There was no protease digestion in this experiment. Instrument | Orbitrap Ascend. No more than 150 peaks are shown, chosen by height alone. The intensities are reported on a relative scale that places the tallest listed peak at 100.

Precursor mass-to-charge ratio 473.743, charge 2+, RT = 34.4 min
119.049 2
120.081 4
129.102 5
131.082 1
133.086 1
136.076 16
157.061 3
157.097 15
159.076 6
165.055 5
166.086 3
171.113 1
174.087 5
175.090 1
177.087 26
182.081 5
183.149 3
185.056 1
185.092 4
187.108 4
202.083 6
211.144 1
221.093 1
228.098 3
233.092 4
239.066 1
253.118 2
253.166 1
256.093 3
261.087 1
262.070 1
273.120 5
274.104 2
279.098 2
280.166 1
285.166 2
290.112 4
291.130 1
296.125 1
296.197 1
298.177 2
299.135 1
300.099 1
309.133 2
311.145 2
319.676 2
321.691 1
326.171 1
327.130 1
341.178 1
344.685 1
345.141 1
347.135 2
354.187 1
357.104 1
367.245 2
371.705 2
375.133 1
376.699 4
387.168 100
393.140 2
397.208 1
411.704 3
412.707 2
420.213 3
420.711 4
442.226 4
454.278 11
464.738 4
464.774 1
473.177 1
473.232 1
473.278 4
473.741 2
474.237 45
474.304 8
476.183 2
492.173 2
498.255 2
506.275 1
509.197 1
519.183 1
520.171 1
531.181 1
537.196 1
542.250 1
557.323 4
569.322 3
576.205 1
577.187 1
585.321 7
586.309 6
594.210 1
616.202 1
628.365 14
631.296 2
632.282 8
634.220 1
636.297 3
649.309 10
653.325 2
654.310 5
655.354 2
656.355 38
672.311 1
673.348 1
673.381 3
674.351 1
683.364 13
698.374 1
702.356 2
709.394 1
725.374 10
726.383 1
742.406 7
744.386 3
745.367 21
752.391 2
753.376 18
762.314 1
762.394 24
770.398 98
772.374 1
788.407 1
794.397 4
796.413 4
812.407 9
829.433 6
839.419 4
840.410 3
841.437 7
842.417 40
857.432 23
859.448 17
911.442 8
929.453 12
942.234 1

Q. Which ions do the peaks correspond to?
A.
177.087: y2
291.130: y3
649.309: y6
762.394: y7
859.448: y8
185.092: b2
298.177: b3
454.278: b4
585.321: b5
656.355: b6
770.398: b7
857.432: b8
159.076: y2-H2O
273.120: y3-H2O
274.104: y3-NH3
345.141: y4-NH3
476.183: y5-NH3
631.296: y6-H2O
632.282: y6-NH3
744.386: y7-H2O
745.367: y7-NH3
841.437: y8-H2O
842.417: y8-NH3
280.166: b3-H2O
319.676: b6-H2O++
752.391: b7-H2O
753.376: b7-NH3
376.699: b7-H2O++
839.419: b8-H2O
840.410: b8-NH3
420.213: b8-H2O++
157.097: a2
557.323: a5
628.365: a6
742.406: a7
829.433: a8
464.738: p-H2O++
473.741: p++
174.087: int NS-CO
183.149: int PL-CO
202.083: int NS
211.144: int PL
367.245: int PLR
473.232: int RMAN
569.322: int PLRMA
683.364: int PLRMAN
175.090: int NS-CO M+1

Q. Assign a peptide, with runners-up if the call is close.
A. SPLRMANSA - 99%

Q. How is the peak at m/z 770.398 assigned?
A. The signal at m/z 770.398 is annotated b7: the first 7 residues (SPLRMAN), charge 1+.

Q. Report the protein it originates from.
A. Transmembrane glycoprotein NMB (GPNMB, Q14956), residues 492 to 500.

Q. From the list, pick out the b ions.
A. b2, b3, b4, b5, b6, b7 and b8.

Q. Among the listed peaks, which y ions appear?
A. y2, y3, y6, y7 and y8.